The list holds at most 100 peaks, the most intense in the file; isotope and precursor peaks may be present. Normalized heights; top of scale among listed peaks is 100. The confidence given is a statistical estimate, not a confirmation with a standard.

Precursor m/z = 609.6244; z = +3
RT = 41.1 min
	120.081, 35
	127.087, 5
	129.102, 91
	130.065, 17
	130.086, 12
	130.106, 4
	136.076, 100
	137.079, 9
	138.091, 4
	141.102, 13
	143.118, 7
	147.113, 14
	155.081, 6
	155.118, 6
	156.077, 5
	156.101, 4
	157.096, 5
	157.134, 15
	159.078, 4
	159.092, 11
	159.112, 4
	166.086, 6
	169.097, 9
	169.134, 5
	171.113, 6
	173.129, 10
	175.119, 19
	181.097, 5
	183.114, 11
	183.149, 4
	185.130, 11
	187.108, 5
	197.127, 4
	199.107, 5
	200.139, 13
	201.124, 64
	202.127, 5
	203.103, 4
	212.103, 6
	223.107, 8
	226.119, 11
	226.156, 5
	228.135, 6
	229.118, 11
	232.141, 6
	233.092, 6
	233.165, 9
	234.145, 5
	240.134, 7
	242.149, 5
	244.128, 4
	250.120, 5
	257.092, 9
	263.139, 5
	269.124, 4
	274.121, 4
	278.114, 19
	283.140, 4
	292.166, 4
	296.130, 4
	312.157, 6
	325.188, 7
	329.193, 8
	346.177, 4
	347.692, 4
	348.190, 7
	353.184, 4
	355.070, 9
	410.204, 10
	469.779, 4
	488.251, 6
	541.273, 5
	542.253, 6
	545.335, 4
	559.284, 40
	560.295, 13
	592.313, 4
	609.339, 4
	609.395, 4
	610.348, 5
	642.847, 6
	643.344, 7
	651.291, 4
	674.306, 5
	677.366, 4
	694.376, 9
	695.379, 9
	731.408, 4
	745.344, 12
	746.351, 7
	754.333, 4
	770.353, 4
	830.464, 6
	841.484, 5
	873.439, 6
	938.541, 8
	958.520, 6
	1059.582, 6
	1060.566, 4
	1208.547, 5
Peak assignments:
147.113	y1
234.145	y2
348.190	y4
559.284	y6
674.306	y7
745.344	y8
873.439	y9
1208.547	y12
229.118	b2
129.102	y1-H2O
130.086	y1-NH3
166.086	y4-NH3++
223.107	y5-NH3++
541.273	y6-H2O
542.253	y6-NH3
201.124	a2
269.124	internal PNG
136.076	Imm-Y
130.106	y1-H2O isotope
137.079	Imm-Y isotope
202.127	a2 isotope
746.351	y8 isotope
Candidate: DLYNIGDYKADPNGGSK (prob. 0.99)
Modifications: none
Molecular formula: C79H119N21O29
Calculated mass: 1825.8483 Da
Cleavages seen: 9 of 16
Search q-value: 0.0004
Measured neutral mass: 1825.851 Da
Order not shown by the fragments: D1-L2, Y3-I5, G6-Y8, P12-N13

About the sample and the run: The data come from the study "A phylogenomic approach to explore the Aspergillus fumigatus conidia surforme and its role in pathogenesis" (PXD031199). The sample: material: conidial surface peptides (trypsin shaving); medium: potato dextrose agar. Proteins were cut into peptides with trypsin. The peptides were measured on Q Exactive HF.